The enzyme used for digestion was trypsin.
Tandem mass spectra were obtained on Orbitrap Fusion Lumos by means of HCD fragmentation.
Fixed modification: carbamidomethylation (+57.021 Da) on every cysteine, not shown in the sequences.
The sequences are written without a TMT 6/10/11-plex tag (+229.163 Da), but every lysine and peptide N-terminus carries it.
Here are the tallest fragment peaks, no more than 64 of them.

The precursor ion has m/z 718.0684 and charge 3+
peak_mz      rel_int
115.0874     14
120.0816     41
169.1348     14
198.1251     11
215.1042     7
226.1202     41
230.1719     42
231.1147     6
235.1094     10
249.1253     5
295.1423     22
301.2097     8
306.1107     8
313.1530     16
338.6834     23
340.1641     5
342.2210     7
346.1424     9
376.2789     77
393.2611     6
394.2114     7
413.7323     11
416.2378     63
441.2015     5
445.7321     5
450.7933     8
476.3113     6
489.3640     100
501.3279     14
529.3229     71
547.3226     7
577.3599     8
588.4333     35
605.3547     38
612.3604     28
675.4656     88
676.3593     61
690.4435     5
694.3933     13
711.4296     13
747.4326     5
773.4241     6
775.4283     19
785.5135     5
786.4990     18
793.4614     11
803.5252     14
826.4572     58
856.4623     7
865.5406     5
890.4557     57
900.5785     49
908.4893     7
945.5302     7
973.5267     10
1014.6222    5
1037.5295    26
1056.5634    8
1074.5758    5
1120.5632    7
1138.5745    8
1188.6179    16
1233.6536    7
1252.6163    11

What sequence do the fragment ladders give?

The neutral mass is 2151.183 Da for the 3+ precursor at m/z 718.0684.

Starting from water plus a proton (19.018), the y series reads from the C-terminus:
y1 376.2789: +357.2611 = K(+229.16)
y2 489.3640: +113.0851 = L/I
y3 588.4333: +99.0693 = V
y4 675.4656: +87.0323 = S
y5 803.5252: +128.0596 = Q
y6 900.5785: +97.0533 = P
y7 1014.6222: +114.0437 = N
MH+ exceeds the last y ion by 1137.57, corresponding to residues not identified by this step

From the N-terminus, the b series, with one proton (1.007) as its origin:
b1 301.2097: +300.2024 = A with the terminal +229.16
b2 416.2378: +115.0281 = D
b3 529.3229: +113.0851 = L/I
b4 676.3593: +147.0364 = M(+15.99)
b5 775.4283: +99.0690 = V
b6 890.4557: +115.0274 = D
b7 1037.5295: +147.0738 = F
b8 1138.5745: +101.0450 = T
b9 1252.6163: +114.0418 = N

Matched peptide: ADIM(ox)VDFTNPQSVLK. Calculated mass: 2151.165 Da. The mass differences alone cannot distinguish L from I.

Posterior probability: 0.99
Fragment annotation:
489.3640,y2
675.4656,y4
376.2789,y1
529.3229,b3
416.2378,b2
676.3593,b4
826.4572,b6-CH4SO
890.4557,b6
900.5785,y6
230.1719,tag ion
120.0816,Imm-F
226.1202,int. PQ
588.4333,y3
612.3604,b4-CH4SO
1037.5295,b7
295.1423,int. TNP-H2O
775.4283,b5
786.4990,y5-NH3
313.1530,int. TNP
1188.6179,b9-CH4SO
501.3279,a3
803.5252,y5
711.4296,b5-CH4SO
1252.6163,b9
198.1251,int. PQ-CO
973.5267,b7-CH4SO
301.2097,b1
1138.5745,b8
450.7933,y6^2
215.1042,int. VD
1120.5632,b8-H2O
231.1147,int. FT-H2O
393.2611,y5-H2O^2
747.4326,a5
340.1641,int. NPQ
249.1253,int. FT
1074.5758,b8-CH4SO
785.5135,y5-H2O
1014.6222,y7